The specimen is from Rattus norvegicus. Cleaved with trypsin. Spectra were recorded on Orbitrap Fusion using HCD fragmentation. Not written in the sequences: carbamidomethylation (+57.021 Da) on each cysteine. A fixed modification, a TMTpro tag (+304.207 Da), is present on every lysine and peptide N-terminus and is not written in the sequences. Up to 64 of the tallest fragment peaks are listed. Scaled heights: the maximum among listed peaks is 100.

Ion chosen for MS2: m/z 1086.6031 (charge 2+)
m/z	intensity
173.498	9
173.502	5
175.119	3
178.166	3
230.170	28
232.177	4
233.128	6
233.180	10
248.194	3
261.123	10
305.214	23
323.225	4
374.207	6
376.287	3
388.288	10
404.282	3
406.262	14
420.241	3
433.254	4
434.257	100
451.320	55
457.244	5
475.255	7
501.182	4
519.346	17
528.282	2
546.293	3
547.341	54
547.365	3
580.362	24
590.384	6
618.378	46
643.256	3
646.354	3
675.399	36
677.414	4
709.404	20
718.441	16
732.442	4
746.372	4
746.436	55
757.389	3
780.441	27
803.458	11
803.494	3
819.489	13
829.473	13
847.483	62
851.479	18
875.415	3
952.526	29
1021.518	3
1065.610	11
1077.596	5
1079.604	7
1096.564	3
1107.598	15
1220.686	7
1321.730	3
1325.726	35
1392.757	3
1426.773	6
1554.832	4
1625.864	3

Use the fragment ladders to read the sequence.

The precursor has m/z 1086.6031 and charge 2+, which gives a neutral mass of 2171.192 Da.

The y ions, taken from the C-terminus, build up from water plus a proton (19.018):
y1 451.320: +432.302 = K(+304.21)
y2 580.362: +129.042 = E
y3 709.404: +129.042 = E
y4 780.441: +71.037 = A
y5 851.479: +71.038 = A
y6 952.526: +101.047 = T
y7 1065.610: +113.084 = L/I
y9 1325.726: +260.116 = tentatively L/I + M(+15.99), or P + Y, order unknown
y10 1426.773: +101.047 = T
y(n) 1554.832: +128.059 = tentatively Q, or A + G, order unknown
y(n) 1625.864: +71.032 = A
How far from the last y ion to MH+? 546.33 = tentatively E + L/I, after taking off the terminal +304.21, order unknown

b fragments, read from the N-terminus, starting with one proton (1.007):
b1 434.257: +433.250 = E with the terminal +304.21
b2 547.341: +113.084 = L/I
b3 618.378: +71.037 = A
b4 675.399: +57.021 = G
b5 746.436: +71.037 = A
b6 847.483: +101.047 = T
b8 1107.598: +260.115 = tentatively L/I + M(+15.99), or P + Y, order unknown
b9 1220.686: +113.088 = L/I
b10 1321.730: +101.044 = T
b11 1392.757: +71.027 = A

These singly charged ions give only part of the sequence: ELAGAT[260.115 Da]LTAAEEK. L is written for L/I.

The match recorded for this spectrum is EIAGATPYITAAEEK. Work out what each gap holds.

The gap of 260.115 is PY, calculated 260.116.
Its calculated mass is 2171.197 Da, and the precursor gives 2171.192.

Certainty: near certain
Fragment ions: y1 (451.32), y2 (580.36), y3 (709.40), y4 (780.44), y5 (851.48), y6 (952.53), y7 (1065.61), y9 (1325.73), y10 (1426.77), y12 (1554.83), y13 (1625.86), b1 (434.26), b2 (547.34), b3 (618.38), b4 (675.40), b5 (746.44), b6 (847.48), b8 (1107.60), b9 (1220.69), b10 (1321.73), b11 (1392.76), b6-18 (829.47), a1 (406.26), a2 (519.35), a3 (590.38), a5 (718.44), a6 (819.49), a8 (1079.60), parent-18^2+ (1077.60), int. PY-28 (233.13), int. PY (261.12), int. PYI (374.21), int. TPYI (475.26), int. PYITA (546.29), intact tag (305.21)